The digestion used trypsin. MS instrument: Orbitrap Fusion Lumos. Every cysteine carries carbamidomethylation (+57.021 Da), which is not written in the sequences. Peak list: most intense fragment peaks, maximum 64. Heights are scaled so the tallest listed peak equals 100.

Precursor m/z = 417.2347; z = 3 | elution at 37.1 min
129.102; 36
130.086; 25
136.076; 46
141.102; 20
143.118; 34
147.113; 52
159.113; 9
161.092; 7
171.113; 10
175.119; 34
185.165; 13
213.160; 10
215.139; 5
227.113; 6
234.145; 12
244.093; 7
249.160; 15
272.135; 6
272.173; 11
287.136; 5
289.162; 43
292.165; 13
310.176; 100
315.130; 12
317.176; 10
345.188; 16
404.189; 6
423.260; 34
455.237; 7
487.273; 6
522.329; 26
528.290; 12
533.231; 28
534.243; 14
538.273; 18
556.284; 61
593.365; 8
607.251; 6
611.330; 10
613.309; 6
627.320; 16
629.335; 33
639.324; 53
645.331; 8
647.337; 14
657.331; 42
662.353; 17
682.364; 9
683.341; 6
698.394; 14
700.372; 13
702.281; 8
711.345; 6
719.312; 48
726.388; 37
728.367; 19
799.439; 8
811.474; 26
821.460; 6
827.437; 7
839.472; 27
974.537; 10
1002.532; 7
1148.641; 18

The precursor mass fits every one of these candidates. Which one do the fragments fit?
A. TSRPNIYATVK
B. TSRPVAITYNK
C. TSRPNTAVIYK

Selected: C, TSRPNTAVIYK. Ion matches (b and y): 4 for A, 3 for B and 11 for C.

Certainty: 99%
Fragment annotation: 147.113 (y1) | 310.176 (y2) | 423.260 (y3) | 522.329 (y4) | 593.365 (y5) | 1148.641 (y10) | 345.188 (b3) | 556.284 (b5) | 657.331 (b6) | 728.367 (b7) | 827.437 (b8) | 129.102 (y1-H2O) | 130.086 (y1-NH3) | 292.165 (y2-H2O) | 538.273 (b5-H2O) | 639.324 (b6-H2O) | 711.345 (b7-NH3) | 161.092 (a2) | 528.290 (a5) | 629.335 (a6) | 700.372 (a7) | 799.439 (a8) | 143.118 (AV-CO internal) | 171.113 (AV internal) | 185.165 (VI-CO internal) | 213.160 (VI internal) | 287.136 (NTA internal) | 455.237 (SRPN internal) | 136.076 (Y immonium)